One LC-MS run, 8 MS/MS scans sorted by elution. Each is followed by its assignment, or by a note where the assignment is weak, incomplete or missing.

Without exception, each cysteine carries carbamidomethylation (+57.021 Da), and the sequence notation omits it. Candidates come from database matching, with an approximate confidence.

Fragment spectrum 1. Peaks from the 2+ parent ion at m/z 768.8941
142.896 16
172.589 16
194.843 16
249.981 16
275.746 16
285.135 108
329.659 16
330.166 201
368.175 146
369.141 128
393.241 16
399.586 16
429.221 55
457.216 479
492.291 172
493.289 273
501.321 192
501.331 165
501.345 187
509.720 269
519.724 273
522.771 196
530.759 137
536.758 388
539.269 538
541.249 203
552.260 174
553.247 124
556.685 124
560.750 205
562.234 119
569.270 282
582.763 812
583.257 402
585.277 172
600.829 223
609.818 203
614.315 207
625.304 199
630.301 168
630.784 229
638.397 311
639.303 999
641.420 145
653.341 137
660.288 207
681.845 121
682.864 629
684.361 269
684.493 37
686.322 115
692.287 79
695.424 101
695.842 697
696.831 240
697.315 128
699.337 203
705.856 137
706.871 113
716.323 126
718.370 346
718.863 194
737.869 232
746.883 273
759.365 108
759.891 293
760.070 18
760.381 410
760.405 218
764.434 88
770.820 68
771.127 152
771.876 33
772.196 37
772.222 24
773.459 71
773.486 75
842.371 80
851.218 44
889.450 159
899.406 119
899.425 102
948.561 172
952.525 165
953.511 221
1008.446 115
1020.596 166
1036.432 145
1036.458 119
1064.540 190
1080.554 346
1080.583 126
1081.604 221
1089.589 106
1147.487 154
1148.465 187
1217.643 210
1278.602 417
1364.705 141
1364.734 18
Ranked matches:
#1 TAFHQEQGHQLLK	very strong
Ions assigned: 639.303 = b11^2, 582.763 = b10^2, 695.842 = b12^2, 682.864 = y11^2, 457.216 = b4, 760.381 = p-NH3^2, 718.370 = y12^2, 638.397 = y5, 759.891 = p-H2O^2, 509.720 = b9-H2O^2, 630.784 = b11-NH3^2, 1217.643 = y10, 501.345 = y4, 492.291 = internal HQLL, 585.277 = b5, 630.301 = b11-H2O^2, 952.525 = y8, 1147.487 = b10-NH3, 1364.705 = y11, 1080.583 = y9, 899.406 = b8, 1036.458 = b9, 695.424 = y6, 842.371 = b7, 429.221 = a4

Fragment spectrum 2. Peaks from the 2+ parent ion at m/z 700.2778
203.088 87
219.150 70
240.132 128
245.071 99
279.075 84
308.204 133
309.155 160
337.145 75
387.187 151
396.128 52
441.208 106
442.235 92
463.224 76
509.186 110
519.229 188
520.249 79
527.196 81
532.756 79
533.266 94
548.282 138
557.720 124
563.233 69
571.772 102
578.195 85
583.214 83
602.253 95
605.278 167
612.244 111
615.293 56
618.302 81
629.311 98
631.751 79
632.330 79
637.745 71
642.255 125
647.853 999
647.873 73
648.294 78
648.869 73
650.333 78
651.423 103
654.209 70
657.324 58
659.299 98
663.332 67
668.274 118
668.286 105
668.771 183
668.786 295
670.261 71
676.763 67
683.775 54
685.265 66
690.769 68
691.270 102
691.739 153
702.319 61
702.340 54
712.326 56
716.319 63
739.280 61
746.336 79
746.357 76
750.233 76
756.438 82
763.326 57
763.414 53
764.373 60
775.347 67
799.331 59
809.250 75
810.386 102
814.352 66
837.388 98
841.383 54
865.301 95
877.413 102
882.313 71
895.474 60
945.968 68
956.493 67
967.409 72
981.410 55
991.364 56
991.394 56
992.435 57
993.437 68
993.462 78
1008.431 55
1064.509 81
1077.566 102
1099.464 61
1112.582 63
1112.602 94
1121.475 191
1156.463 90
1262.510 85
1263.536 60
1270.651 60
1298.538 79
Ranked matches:
#1 MM[Oxidation]EDMNLNEEK	weak
#2 M[Oxidation]MEDMNLNEEK	weak
The fragments leave the site open.
Ions assigned (top candidate): 1121.475 = y9, 387.187 = y3-H2O, 668.286 = p-CH4SO^2, 691.270 = p-H2O^2, 877.413 = y7, 632.330 = y5, 746.357 = y6, 750.233 = b6-H2O, 993.437 = y8 13C, 992.435 = y8, 615.293 = y5-NH3

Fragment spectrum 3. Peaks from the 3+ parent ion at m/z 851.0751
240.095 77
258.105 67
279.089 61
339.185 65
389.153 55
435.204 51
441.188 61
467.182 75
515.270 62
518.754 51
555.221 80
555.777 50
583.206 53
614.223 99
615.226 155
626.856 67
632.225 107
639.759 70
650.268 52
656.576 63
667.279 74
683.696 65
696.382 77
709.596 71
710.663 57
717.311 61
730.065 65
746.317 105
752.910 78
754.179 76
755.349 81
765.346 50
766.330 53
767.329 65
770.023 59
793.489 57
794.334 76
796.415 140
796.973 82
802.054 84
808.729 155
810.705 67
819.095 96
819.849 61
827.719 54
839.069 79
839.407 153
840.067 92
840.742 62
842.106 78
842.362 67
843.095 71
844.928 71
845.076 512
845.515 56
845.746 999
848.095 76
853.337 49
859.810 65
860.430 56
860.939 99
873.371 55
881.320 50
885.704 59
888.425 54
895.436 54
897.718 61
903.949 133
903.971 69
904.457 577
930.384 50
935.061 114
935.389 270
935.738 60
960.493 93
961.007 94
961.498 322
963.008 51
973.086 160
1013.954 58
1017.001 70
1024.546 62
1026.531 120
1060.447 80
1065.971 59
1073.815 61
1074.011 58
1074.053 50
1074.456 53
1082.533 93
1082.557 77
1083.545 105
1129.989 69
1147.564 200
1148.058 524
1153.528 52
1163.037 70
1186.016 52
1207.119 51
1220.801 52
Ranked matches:
#1 EQMDQISESNHLIHLSNTNNVK	strong
Ions assigned: 1148.058 = y20^2 13C, 845.076 = p-H2O^3, 1147.564 = y20^2, 903.949 = y16^2, 1026.531 = y9, 632.225 = b5, 614.223 = b5-H2O, 860.939 = y15^2 13C, 960.493 = y17^2, 240.095 = b2-H2O, 626.856 = y11^2, 258.105 = b2, 1024.546 = y18^2, 860.430 = y15^2, 389.153 = b3, 888.425 = b15^2, 895.436 = y16-NH3^2, 650.268 = b11^2, 1153.528 = b20^2

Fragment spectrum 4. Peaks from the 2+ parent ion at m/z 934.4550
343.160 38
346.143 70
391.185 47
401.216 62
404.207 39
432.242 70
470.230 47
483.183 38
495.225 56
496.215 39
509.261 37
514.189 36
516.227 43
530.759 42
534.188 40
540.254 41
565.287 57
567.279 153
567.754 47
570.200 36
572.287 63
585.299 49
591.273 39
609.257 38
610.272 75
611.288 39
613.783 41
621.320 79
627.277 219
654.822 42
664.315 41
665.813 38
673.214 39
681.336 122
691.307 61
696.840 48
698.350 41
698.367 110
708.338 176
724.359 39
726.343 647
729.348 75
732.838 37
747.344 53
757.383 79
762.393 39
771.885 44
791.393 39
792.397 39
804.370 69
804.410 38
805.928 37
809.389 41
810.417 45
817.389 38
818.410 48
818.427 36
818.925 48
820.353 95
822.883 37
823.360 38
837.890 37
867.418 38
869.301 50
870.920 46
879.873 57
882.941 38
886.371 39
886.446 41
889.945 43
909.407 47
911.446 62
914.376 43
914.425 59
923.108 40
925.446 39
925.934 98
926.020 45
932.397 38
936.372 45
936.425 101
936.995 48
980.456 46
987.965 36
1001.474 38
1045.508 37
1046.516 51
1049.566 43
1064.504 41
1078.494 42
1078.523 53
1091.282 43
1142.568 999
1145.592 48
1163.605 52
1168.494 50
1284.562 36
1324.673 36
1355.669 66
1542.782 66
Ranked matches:
#1 YYSVNVPIQDGIQDEK	strong
Ions assigned: 1142.568 = y10, 726.343 = b6, 627.277 = b5, 708.338 = b6-H2O, 925.934 = p-NH3^2, 621.320 = y11^2, 804.370 = y7, 1355.669 = y12, 914.425 = y8-H2O, 495.225 = b4-H2O, 1046.516 = b9-H2O, 391.185 = y3, 698.350 = a6, 762.393 = y14-H2O^2, 925.446 = p-H2O^2, 609.257 = b5-H2O, 1045.508 = y9

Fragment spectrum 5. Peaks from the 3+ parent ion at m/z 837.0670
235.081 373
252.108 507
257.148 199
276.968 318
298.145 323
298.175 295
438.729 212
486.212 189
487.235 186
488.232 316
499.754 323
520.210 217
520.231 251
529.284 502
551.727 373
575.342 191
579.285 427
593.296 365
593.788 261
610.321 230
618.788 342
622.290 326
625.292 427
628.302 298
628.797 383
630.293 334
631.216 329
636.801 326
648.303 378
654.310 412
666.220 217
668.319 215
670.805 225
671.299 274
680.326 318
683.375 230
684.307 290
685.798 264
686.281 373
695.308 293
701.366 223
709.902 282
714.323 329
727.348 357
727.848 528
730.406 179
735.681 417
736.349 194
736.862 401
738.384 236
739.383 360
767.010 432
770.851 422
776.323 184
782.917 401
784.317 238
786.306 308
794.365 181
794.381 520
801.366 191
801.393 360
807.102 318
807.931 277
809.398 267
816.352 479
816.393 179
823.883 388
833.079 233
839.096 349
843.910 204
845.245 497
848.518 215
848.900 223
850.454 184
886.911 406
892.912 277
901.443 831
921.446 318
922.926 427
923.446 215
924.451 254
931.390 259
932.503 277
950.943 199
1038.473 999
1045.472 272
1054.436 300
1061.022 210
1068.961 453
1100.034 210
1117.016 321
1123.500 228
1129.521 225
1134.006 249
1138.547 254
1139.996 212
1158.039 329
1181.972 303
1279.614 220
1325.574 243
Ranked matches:
#1 NHHVHLYPWSSLDGAEGSFDIK	strong
Ions assigned: 1038.473 = y10, 901.443 = b7, 727.848 = b12-NH3^2, 252.108 = b2, 625.292 = b5, 654.310 = y13-H2O^2, 235.081 = b2-NH3, 727.348 = b12-H2O^2, 499.754 = b8^2, 488.232 = b4, 671.299 = b11-NH3^2, 738.384 = b6, 670.805 = b11-H2O^2, 848.900 = b15-H2O^2, 923.446 = y9, 1061.022 = y19^2, 950.943 = b17^2

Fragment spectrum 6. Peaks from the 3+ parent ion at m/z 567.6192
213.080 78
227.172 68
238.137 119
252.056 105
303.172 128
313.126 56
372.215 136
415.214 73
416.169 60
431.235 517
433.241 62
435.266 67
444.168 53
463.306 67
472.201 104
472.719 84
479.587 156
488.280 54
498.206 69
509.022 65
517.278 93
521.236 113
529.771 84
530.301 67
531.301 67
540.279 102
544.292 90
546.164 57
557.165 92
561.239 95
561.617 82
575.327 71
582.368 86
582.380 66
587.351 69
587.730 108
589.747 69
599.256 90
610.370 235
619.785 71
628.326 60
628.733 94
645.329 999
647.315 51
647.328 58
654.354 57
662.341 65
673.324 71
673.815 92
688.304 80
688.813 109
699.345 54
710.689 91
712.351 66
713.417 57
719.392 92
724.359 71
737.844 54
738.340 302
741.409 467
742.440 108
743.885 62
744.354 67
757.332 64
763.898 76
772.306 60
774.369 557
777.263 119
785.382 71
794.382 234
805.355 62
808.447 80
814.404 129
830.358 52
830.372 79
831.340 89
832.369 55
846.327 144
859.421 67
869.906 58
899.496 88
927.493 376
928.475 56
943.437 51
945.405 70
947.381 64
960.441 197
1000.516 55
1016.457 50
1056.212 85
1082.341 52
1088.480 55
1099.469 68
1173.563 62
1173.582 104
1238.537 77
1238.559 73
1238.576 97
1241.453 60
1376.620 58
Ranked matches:
#1 IIVHFMWEDVQQR	very strong
Ions assigned: 645.329 = y5, 774.369 = y6, 431.235 = y3, 741.409 = b6, 927.493 = b7, 610.370 = b5, 794.382 = y12^2, 960.441 = y7, 303.172 = y2, 472.201 = internal EDVQ, 899.496 = a7, 561.617 = p-H2O^3, 688.304 = y10^2, 1238.559 = y9, 619.785 = y9^2, 785.382 = y12-H2O^2, 227.172 = b2, 463.306 = b4, 530.301 = y4, 757.332 = y6-NH3, 713.417 = a6, 737.844 = y11^2, 943.437 = y7-NH3

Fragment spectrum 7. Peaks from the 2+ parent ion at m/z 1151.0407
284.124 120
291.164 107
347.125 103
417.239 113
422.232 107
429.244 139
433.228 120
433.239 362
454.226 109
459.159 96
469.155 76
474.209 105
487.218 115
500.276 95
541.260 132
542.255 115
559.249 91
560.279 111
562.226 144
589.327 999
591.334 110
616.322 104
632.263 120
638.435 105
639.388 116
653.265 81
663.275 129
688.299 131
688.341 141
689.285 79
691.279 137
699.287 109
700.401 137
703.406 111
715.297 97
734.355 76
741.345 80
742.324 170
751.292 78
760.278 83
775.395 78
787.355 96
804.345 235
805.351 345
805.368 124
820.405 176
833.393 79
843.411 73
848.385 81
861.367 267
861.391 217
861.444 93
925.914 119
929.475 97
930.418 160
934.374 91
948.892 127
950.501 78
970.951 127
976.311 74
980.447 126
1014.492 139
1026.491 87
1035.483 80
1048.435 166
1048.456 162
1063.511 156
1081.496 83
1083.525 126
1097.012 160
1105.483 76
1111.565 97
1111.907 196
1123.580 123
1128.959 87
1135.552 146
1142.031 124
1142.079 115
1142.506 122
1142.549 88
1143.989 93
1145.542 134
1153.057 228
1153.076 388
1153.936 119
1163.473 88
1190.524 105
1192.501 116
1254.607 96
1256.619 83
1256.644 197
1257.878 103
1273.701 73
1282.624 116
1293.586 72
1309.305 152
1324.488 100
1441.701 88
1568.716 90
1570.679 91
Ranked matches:
#1 AALDCTTAGWGSCTFIGVAAGSK	strong
Ions assigned: 589.327 = y7, 433.239 = y5, 861.367 = b9, 804.345 = b8, 1142.031 = p-H2O^2, 1142.506 = p-NH3^2, 632.263 = b6, 291.164 = y3, 715.297 = b7-H2O, 1254.607 = y13, 1568.716 = y16

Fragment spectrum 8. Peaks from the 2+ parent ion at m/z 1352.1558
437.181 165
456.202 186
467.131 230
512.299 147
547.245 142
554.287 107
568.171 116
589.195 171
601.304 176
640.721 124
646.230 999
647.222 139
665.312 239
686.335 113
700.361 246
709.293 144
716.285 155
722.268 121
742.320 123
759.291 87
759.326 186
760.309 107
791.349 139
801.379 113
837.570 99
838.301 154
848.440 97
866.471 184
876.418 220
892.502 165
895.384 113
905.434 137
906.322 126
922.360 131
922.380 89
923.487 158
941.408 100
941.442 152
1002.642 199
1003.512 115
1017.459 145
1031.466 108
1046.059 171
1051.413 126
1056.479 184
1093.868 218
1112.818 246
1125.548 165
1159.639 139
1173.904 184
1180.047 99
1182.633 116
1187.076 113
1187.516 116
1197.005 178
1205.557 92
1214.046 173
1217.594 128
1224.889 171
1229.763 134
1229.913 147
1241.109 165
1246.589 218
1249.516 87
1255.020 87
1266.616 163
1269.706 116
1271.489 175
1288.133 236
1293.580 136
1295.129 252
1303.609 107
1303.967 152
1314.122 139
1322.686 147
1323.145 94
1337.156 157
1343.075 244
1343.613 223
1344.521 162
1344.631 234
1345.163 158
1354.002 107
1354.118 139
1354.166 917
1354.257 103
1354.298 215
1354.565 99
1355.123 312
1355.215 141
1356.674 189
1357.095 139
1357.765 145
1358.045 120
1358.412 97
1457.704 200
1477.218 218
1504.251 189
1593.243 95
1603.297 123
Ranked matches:
#1 TPSLLEQEVKPSTELEYLGPDEND	weak
#2 HEIDRM[Oxidation]TLTMAVELPDSFSPELR	very weak
Another sequence also explains some of the peaks.
Ions assigned (top candidate): 646.230 = y6, 1343.613 = p-NH3^2, 759.326 = y7, 512.299 = b5, 1051.413 = y9, 922.380 = y8

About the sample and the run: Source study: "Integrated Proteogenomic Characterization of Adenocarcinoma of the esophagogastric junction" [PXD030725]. Organism: Homo sapiens. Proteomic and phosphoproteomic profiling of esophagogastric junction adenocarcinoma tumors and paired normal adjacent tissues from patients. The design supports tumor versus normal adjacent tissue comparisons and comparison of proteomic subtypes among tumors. The sample: material: esophagogastric junction tissue. Digestion: trypsin. MS used: autoflex.